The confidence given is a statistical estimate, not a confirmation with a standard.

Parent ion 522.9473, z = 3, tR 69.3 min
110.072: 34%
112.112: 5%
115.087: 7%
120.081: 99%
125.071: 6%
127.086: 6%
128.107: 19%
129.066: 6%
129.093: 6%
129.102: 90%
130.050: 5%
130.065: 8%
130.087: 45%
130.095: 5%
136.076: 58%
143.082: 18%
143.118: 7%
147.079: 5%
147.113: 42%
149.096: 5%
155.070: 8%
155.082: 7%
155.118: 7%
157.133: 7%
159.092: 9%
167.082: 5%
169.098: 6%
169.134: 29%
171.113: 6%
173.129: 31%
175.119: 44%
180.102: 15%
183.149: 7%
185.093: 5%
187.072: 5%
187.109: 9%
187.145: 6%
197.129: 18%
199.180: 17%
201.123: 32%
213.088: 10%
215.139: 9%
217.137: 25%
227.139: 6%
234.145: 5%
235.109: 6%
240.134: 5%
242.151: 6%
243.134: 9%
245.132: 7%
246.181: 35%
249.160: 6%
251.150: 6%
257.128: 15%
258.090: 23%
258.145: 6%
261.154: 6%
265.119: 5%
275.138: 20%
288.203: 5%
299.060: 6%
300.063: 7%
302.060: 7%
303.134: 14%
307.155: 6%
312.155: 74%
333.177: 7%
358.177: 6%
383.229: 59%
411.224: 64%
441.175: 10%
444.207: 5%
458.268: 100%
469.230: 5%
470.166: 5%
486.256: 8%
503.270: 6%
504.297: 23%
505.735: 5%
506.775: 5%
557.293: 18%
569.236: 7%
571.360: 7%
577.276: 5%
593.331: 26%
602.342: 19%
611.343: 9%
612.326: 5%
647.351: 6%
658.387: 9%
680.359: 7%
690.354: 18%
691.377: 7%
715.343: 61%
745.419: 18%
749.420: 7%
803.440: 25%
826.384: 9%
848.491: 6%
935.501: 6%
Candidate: (+26.02)-LGDVISIQPC(+57.02)PDVK - 0.90
Error: +4.9 ppm; Backbone bonds with an ion: 7 of 13; Source protein: Transitional endoplasmic reticulum ATPase (VCP, P55072); Measured neutral mass: 1565.820 Da; Order not fixed by the main ion series: L1-G2, I5-S6, I7-Q8, P9-D12
Annotation:
112.112,a1
129.102,y1-H2O
130.087,y1-NH3
147.113,y1
169.134,a2
197.129,b2
246.181,y2
312.155,b3
358.177,y6 2+
383.229,a4
411.224,b4
569.236,internal PC(+57.02)PDV
593.331,b6-H2O
611.343,b6
715.343,y6
826.384,y7-NH3

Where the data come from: The study covers Homo sapiens and Mus musculus. The sample: strain: hiPSC-derived induced neurons; material: induced neurons; time: 3 weeks; extract: postsynaptic density fraction. Digest: trypsin. The fragmentation method was HCD, and the measurements were made on Q Exactive.